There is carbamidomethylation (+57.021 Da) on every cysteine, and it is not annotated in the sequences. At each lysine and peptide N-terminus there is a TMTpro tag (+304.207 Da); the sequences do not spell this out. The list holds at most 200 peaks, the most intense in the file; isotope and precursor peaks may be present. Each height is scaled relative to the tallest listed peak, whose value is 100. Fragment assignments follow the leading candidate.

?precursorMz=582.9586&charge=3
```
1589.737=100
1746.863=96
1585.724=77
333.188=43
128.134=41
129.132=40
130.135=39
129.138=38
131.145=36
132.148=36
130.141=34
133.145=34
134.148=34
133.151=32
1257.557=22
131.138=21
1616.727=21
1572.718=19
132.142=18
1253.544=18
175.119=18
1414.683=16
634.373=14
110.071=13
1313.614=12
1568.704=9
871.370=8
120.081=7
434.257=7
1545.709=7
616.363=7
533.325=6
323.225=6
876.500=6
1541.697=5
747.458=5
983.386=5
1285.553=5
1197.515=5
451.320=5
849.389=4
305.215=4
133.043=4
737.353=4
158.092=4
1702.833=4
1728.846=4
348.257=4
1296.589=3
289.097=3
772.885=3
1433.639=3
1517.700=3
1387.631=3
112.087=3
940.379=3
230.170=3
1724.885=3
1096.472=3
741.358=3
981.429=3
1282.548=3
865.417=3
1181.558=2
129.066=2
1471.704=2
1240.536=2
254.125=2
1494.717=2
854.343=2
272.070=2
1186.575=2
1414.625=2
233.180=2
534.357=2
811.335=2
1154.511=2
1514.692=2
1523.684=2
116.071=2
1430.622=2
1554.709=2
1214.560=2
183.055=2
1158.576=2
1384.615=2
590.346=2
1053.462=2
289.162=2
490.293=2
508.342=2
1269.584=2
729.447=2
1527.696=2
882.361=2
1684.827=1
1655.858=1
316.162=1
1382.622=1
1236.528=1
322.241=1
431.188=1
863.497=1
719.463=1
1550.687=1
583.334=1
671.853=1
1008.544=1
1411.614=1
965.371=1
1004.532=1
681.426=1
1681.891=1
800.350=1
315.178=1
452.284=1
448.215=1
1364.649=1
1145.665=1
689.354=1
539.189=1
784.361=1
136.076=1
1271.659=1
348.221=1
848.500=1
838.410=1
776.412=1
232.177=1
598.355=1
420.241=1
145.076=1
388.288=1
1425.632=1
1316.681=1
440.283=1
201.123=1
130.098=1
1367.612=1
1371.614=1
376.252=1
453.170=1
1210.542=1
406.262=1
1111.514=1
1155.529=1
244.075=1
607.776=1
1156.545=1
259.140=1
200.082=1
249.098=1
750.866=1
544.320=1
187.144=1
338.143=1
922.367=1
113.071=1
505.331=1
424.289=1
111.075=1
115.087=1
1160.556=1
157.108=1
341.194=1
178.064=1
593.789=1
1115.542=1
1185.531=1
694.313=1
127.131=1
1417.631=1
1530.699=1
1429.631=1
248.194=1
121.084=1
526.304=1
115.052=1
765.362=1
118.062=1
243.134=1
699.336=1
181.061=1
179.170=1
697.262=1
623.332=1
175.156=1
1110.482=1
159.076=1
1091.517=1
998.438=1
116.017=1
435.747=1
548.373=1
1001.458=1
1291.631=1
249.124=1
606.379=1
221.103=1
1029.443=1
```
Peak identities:
- 175.119: y1+
- 333.188: y3+
- 448.215: y4+
- 689.354: y6+
- 849.389: y7+
- 607.776: y10++
- 1313.614: y11+
- 434.257: b1+
- 533.325: b2+
- 634.373: b3+
- 747.458: b4+
- 1186.575: b7+
- 1414.683: b9+
- 1471.704: b10+
- 157.108: y1-H2O+
- 158.092: y1-NH3+
- 259.140: y2-NH3+
- 315.178: y3-H2O+
- 316.162: y3-NH3+
- 431.188: y4-NH3+
- 983.386: y8-NH3+
- 1096.472: y9-NH3+
- 1197.515: y10-NH3+
- 1296.589: y11-NH3+
- 616.363: b3-H2O+
- 729.447: b4-H2O+
- 406.262: a1+
- 505.331: a2+
- 606.379: a3+
- 719.463: a4+
- 1158.576: a7+
- 1746.863: precursor+
- 112.087: Imm-R-NH3
- 133.043: Imm-C(cam)
- 305.215: tag ion
- 127.131: reporter
- 128.134: reporter
- 129.132: reporter
- 129.138: reporter
- 130.135: reporter
- 130.141: reporter
- 131.138: reporter
- 131.145: reporter
- 132.142: reporter
- 132.148: reporter
- 133.145: reporter
- 133.151: reporter
- 134.148: reporter
Putative peptide: EVTIECQIDGTR with a sodium ion in place of a proton (+21.982 Da) (unlocalised)
Assignment confidence: probable, 90%
Other possibilities: nothing close
Taxon: Rattus norvegicus; Precursor neutral mass: 1745.854 Da

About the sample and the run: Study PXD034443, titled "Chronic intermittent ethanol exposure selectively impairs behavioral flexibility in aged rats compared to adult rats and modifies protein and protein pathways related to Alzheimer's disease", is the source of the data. Derived from Rattus norvegicus. The sample: material: hippocampus; time: aged (70 weeks old at start); tmt mix: ethanol gavage and water gavage rats; fraction: 12. The digestion used trypsin. The instrument was Q Exactive HF.